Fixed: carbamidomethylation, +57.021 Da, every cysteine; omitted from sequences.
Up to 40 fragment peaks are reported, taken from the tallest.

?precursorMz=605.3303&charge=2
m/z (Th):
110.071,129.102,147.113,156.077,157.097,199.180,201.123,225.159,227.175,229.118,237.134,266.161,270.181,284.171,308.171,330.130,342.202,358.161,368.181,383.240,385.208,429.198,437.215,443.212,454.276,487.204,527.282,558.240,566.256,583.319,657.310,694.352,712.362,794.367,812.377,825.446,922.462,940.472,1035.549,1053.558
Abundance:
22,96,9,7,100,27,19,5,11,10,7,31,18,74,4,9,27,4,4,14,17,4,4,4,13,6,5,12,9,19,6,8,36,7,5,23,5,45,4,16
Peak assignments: [(147.113, "y1 +K"), (284.171, "y2 +H"), (383.240, "y3 +V"), (454.276, "y4 +A"), (583.319, "y5 +E"), (712.362, "y6 +E"), (825.446, "y7 +I"), (940.472, "y8 +D"), (1053.558, "y9 +L"), (527.282, "y9^2"), (157.097, "b1 +(carb)-L"), (270.181, "b2 +L"), (385.208, "b3 +D"), (266.161, "y2-H2O"), (694.352, "y6-H2O"), (922.462, "y8-H2O"), (1035.549, "y9-H2O"), (129.102, "a1"), (201.123, "internal LD-CO"), (229.118, "internal LD"), (237.134, "internal VH"), (308.171, "internal AVH"), (330.130, "internal EEA"), (342.202, "internal LDI"), (358.161, "internal DIE"), (429.198, "internal EEAV"), (437.215, "internal EAVH"), (443.212, "internal IEEA"), (487.204, "internal DIEE"), (110.071, "imm. H")]
Putative peptide: (carb)-LLDIEEAVHK
How sure: 99%
Mods: carbamylation on the N-terminus
Chemical formula: C53H88N14O18
Precursor mass error: +4.9 ppm
Matched intensity: 88%
Bonds covered: 9 of 9
From protein: Xin actin-binding repeat-containing protein 1 (XIRP1, Q702N8)
Location: 1547-1556
Neutral mass: 1208.646 Da
Residues whose order the peaks leave open: none

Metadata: The sample material stems from Homo sapiens. Enzyme used for proteolysis: trypsin. Fragmented by HCD.